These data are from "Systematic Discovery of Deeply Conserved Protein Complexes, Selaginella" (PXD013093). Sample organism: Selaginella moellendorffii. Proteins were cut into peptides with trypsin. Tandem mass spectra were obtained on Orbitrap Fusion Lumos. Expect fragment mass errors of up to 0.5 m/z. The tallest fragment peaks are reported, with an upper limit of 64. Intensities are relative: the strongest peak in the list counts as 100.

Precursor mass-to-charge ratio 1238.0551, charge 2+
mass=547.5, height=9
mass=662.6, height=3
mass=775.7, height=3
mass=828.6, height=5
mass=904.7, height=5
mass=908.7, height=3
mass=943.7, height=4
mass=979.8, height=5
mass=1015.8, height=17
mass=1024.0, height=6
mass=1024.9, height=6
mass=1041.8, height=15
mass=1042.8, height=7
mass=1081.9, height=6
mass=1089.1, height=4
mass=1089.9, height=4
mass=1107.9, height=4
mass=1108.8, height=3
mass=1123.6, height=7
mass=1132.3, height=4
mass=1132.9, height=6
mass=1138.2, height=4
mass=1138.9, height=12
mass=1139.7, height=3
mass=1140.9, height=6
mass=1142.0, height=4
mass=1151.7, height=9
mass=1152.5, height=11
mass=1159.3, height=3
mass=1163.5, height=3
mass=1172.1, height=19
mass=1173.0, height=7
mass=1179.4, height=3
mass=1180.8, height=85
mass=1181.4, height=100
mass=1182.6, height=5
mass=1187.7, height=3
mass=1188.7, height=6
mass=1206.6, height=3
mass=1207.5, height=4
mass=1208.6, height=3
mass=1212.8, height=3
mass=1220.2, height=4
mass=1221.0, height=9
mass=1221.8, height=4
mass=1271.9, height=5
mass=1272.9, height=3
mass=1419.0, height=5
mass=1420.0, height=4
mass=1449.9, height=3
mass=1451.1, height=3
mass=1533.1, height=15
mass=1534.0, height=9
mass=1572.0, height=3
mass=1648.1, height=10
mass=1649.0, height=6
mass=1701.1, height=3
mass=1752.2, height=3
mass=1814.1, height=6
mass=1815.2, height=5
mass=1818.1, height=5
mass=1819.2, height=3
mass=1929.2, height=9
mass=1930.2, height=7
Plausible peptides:
* DPTDQTGIDNFMVHELDGTQNK - 99%
Modified residues: none | Chemical formula: C103H159N29O40S | Monoisotopic mass: 2474.1020 Da | Backbone bonds with an ion: 13 of 21 | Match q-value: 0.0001 | Neutral mass: 2474.096 Da
Ion assignments:
547.5 y5
662.6 y6
775.7 y7
828.6 b8
904.7 y8
943.7 b9
1041.8 y9
1042.8 y9 isotope
1081.9 y19 2+
1140.9 y10
1142.0 y10 isotope
1180.8 y21 2+
1187.7 b11-NH3
1271.9 y11
1272.9 y11 isotope
1419.0 y12
1420.0 y12 isotope
1533.1 y13
1534.0 y13 isotope
1572.0 b14
1648.1 y14
1649.0 y14 isotope
1701.1 b15
1814.1 b16
1815.2 b16 isotope
1818.1 y16
1819.2 y16 isotope
1929.2 b17
1930.2 b17 isotope